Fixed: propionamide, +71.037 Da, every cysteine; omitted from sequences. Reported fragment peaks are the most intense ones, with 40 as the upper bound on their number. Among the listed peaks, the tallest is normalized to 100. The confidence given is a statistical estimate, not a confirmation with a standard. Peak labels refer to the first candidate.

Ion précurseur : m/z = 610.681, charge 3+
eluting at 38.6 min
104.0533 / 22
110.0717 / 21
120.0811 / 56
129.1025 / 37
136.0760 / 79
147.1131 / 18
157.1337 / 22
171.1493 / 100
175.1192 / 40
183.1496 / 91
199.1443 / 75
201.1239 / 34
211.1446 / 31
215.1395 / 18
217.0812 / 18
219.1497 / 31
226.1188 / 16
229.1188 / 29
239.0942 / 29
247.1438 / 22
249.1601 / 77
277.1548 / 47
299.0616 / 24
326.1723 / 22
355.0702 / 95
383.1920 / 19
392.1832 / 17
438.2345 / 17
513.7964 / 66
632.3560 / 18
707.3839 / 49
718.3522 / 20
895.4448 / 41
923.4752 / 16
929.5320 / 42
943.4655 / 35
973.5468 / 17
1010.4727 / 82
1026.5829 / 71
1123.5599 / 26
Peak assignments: y1 +K (147.1131), y5 (632.3560), y8 +PTV (929.5320), y9 +P (1026.5829), y9(2+) (513.7964), b2 +VV (199.1443), y1-H2O (129.1025), a2 (171.1493), internal YLD (392.1832), Imm-Y (136.0760)
Ranked matches:
1. VVLYLDTPPTVDELKK	high
Chemical formula: C85H140N18O26
Explained intensity: 33%
Cleavages seen: 5 of 15
Order not fixed by the main ion series: L3-T7, P9-V11, D12-K15

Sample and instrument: The protein sample was treated with trypsin for digestion. For these measurements the instrument was Q Exactive.